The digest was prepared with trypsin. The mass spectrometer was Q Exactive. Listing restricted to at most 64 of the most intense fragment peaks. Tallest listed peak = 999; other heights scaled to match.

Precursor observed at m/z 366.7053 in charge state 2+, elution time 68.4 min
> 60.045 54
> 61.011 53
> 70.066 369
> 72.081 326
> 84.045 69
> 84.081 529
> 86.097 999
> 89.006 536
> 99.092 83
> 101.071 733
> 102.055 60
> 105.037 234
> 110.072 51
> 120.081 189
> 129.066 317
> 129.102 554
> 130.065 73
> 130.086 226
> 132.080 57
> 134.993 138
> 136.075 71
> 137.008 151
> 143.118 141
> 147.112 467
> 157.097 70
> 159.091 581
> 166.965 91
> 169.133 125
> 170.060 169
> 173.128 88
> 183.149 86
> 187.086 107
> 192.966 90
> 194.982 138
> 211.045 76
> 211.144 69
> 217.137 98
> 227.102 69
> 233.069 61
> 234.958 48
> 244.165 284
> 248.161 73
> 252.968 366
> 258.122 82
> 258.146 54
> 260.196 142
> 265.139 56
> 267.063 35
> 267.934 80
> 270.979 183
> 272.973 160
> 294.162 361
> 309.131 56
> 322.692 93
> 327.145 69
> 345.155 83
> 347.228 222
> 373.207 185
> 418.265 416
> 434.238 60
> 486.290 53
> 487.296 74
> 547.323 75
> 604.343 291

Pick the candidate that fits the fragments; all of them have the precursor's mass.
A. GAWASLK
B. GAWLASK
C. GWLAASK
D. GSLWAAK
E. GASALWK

A, GAWASLK.

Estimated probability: 0.85
Competing matches: GAWASIK (0.10)
Matched peaks (top candidate): 147.112 -> y1, 260.196 -> y2, 347.228 -> y3, 418.265 -> y4, 604.343 -> y5, 129.066 -> b2, 129.102 -> y1-H2O, 130.086 -> y1-NH3, 294.162 -> y5-NH3++, 101.071 -> a2, 327.145 -> int(WAS-H2O), 345.155 -> int(WAS), 60.045 -> Imm-S, 84.081 -> Imm-K-NH3, 86.097 -> Imm-L/I, 159.091 -> Imm-W